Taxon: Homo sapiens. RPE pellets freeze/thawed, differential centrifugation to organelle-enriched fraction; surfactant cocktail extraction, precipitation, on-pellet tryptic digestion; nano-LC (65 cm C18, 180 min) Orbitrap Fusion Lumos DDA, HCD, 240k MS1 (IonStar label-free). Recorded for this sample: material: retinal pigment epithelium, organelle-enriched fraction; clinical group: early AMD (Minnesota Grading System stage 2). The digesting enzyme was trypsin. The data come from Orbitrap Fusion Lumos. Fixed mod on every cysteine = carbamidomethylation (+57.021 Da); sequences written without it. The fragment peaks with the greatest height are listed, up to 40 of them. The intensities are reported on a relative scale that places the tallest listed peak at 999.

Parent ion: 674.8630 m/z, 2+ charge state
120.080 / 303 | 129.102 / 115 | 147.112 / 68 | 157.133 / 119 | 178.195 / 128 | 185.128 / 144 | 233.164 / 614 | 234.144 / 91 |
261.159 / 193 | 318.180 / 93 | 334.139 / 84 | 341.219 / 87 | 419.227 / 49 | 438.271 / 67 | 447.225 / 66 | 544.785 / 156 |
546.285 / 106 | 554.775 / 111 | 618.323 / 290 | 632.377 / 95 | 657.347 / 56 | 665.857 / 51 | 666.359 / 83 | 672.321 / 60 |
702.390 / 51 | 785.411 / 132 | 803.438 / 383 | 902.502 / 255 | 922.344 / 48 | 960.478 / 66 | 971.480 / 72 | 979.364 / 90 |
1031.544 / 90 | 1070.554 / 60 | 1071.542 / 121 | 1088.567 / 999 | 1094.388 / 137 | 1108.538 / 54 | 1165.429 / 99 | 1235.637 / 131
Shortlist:
1. LFGEVTRPTNSK, 99%
Mods: none
Monoisotopic mass: 1347.7147 Da
Taxon: Homo sapiens
Order not fixed by the main ion series: P8-N10
Peak identities: 120.080 (Imm-F) | 129.102 (y1-H2O+) | 147.112 (y1+) | 233.164 (a2+) | 234.144 (y2+) | 261.159 (b2+) | 318.180 (b3+) | 334.139 (internal FGE) | 419.227 (a4+) | 447.225 (b4+) | 544.785 (y10++) | 546.285 (b5+) | 618.323 (y11++) | 665.857 (p-H2O++) | 702.390 (y6+) | 803.438 (b7+) | 902.502 (y8+) | 1031.544 (y9+) | 1070.554 (y10-H2O+) | 1071.542 (y10-NH3+) | 1088.567 (y10+) | 1235.637 (y11+)